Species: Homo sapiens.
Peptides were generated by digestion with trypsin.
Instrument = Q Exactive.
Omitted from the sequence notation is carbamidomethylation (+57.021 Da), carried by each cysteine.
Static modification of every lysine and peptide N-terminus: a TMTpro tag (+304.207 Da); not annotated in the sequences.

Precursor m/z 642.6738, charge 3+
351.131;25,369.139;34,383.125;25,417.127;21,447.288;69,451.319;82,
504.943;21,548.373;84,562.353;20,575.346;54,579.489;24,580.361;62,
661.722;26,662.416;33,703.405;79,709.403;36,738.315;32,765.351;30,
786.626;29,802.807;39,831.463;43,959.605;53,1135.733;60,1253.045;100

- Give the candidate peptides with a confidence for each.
  AAQQQEEQEEK
Confidence: confident, 99%

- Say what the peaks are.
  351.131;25 n/a,369.139;34 n/a,383.125;25 n/a,417.127;21 n/a,447.288;69 b2,451.319;82 y1,
504.943;21 n/a,548.373;84 n/a,562.353;20 y2-H2O,575.346;54 b3,579.489;24 n/a,580.361;62 y2,
661.722;26 n/a,662.416;33 n/a,703.405;79 b4,709.403;36 y3,738.315;32 n/a,765.351;30 n/a,
786.626;29 n/a,802.807;39 n/a,831.463;43 b5,959.605;53 n/a,1135.733;60 n/a,1253.045;100 n/a

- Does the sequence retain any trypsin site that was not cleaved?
  No, none.

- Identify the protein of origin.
  Immunoglobulin-binding protein 1 (IGBP1, P78318), residues 296 to 306.

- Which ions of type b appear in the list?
  b2, b3, b4 and b5.